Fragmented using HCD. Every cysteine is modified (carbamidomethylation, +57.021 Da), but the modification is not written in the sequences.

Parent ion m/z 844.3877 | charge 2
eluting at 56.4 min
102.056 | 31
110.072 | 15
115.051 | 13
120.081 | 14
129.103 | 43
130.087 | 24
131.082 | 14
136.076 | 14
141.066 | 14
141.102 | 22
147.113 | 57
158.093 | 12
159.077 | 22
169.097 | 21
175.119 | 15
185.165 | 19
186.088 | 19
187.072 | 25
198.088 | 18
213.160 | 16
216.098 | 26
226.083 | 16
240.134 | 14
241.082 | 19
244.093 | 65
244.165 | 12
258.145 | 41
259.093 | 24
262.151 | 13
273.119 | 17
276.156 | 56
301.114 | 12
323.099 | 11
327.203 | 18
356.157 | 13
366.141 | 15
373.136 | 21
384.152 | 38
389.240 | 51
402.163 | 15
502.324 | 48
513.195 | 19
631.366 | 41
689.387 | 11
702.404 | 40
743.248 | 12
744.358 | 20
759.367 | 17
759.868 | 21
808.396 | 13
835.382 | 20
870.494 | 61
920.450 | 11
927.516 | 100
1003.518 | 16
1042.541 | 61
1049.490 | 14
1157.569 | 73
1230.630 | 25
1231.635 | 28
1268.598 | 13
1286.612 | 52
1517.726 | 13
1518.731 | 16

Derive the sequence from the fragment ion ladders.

Precursor at m/z 844.3877 and 2+, hence neutral mass 1686.761 Da.

Beginning at water plus a proton (19.018), read the y ions from the C-terminus:
y1 147.113: +128.095 = K
y2 276.156: +129.043 = E
y3 389.240: +113.084 = L/I
y4 502.324: +113.084 = L/I
y5 631.366: +129.042 = E
y6 702.404: +71.038 = A
y8 870.494: +168.090 = a gap, perhaps A + P
y9 927.516: +57.022 = G
y10 1042.541: +115.025 = D
y11 1157.569: +115.028 = D
y12 1286.612: +129.043 = E
MH+ - last y ion: 401.16 = residues left unassigned

With a proton (1.007) as the starting point, the b ladder from the N-terminus reads:
b2 159.077: +158.070 = a gap, perhaps A + S, or G + T
b3 216.098: +57.021 = G
b4 273.119: +57.021 = G
b5 402.163: +129.044 = E

The steps fix [gap 158.070]GGEEDDG[gap 168.090]AELLEK, where a mass stands for residues that they leave open. I and L are not distinguished.

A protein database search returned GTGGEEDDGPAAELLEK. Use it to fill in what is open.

The gap of 158.070 is GT, calculated 158.069.
The gap of 168.090 is PA, calculated 168.090.
The whole peptide comes to 1686.758 Da, against 1686.761 measured.

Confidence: almost certain, 99%
Matched peaks: immonium E 102.056, int(GG) 115.051, y1-H2O 129.103, y1-NH3 130.087, a2 131.082, b2-H2O 141.066, int(PA-CO) 141.102, y1 147.113, b2 159.077, int(PA) 169.097, int(GE) 187.072, b3-H2O 198.088, b3 216.098, int(GGE-H2O) 226.083, int(PAA) 240.134, int(EE-H2O) 241.082, int(GGE) 244.093, y2-H2O 258.145, int(EE) 259.093, b4 273.119, y2 276.156, int(GGEE) 373.136, b5-H2O 384.152, y3 389.240, b5 402.163, y4 502.324, b6-H2O 513.195, y5 631.366, y6 702.404, b8-H2O 743.248, p-H2O(2+) 835.382, y8 870.494, y9 927.516, y10 1042.541, y11 1157.569, y12-H2O 1268.598, y12 1286.612